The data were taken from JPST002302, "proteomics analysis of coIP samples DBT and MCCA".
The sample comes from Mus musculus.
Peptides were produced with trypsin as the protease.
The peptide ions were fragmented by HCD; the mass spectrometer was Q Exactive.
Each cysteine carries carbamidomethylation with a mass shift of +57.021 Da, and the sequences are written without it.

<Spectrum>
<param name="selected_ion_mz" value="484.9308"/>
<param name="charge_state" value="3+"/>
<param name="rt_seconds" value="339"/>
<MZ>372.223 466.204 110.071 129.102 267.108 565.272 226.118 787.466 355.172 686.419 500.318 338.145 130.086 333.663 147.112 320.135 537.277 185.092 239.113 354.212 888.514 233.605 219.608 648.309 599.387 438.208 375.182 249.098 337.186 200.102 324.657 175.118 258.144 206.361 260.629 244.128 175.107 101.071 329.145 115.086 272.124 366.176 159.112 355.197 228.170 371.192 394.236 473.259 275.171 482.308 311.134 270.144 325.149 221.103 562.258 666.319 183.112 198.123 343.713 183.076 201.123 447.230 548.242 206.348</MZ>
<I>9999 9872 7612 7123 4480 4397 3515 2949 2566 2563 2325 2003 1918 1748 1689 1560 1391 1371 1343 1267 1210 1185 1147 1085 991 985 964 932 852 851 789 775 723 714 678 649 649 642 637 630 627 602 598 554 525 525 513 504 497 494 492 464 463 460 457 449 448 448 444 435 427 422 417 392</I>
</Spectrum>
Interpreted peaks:
101.071 → immonium Q
110.071 → immonium H
129.102 → y1-H2O
130.086 → y1-NH3
147.112 → y1
183.112 → internal-VT-H2O
198.123 → internal-PQ-CO
200.102 → internal-AQ
201.123 → internal-VT
226.118 → internal-PQ
228.170 → internal-VK
233.605 → b4++
239.113 → a2
249.098 → b2-H2O
258.144 → y2-NH3
267.108 → b2
275.171 → y2
311.134 → internal-EAQ-H2O
320.135 → b3-H2O
324.657 → b6-H2O++
325.149 → b6-NH3++
329.145 → internal-EAQ
333.663 → b6++
338.145 → b3
343.713 → y6++
354.212 → y3-H2O
355.197 → y3-NH3
372.223 → y3
375.182 → b7-H2O++
394.236 → y7++
438.208 → a4
466.204 → b4
482.308 → y4-H2O
500.318 → y4
537.277 → a5
548.242 → b5-NH3
565.272 → b5
599.387 → y5
648.309 → b6-H2O
666.319 → b6
686.419 → y6
787.466 → y7
888.514 → y8
Ranking:
1) HEAQVTTSVKPQK [0.99]
Modifications: none
Formula: C62H105N19O21
Calculated monoisotopic mass: 1451.7732 Da
Matched intensity: 85%
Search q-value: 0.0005
Order not shown by the fragments: H1-E2